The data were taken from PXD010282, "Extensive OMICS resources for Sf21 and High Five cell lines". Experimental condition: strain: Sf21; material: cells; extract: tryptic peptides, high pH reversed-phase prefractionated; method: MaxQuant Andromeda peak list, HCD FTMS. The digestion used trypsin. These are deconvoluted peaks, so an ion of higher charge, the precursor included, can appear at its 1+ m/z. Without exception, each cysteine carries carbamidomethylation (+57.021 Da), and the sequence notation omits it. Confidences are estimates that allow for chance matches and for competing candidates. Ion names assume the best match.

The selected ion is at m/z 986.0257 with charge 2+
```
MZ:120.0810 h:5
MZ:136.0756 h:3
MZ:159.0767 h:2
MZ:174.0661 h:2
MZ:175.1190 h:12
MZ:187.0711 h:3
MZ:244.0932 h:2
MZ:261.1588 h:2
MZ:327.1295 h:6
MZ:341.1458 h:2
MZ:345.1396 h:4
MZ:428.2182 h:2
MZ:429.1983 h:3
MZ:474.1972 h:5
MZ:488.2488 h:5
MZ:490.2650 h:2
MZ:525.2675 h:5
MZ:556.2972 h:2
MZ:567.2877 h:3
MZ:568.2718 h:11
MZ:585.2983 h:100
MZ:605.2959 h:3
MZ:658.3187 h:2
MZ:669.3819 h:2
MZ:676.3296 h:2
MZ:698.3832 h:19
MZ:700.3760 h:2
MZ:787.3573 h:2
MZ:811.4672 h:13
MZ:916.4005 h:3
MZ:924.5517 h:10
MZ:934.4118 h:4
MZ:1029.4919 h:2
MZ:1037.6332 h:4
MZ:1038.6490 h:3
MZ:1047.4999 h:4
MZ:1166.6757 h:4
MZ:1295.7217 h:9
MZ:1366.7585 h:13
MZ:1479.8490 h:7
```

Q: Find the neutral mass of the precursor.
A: The neutral mass is 1970.037 Da, from (m/z − 1.00728) × 2.

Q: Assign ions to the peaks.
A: y5 = 585.2983, y6 = 698.3832, y12 = 1366.7585, y7 = 811.4672, y1 = 175.1190, y5-NH3 = 568.2718, y8 = 924.5517, y11 = 1295.7217, y13 = 1479.8490, b4-H2O = 327.1295, imm F = 120.0810, y4 = 488.2488, b5-H2O = 474.1972, b10 = 1047.4999, y9 = 1037.6332, b9 = 934.4118, b4 = 345.1396, y10 = 1166.6757, b9-H2O = 916.4005, b2 = 187.0711, y5-H2O = 567.2877, b6 = 605.2959, b10-H2O = 1029.4919, b7-H2O = 658.3187, a2 = 159.0767, b3 = 244.0932, b7 = 676.3296, b8-H2O = 787.3573, internal FL = 261.1588

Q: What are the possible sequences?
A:
1) DAGTFLAEELLLLPPSER | secure, 99%

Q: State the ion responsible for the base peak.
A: For m/z 585.2983, the assignment is y5: the last 5 residues (PPSER), charge 1+.

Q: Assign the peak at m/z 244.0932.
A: It is b3 at m/z 244.0932: the first 3 residues (DAG), charge 1+.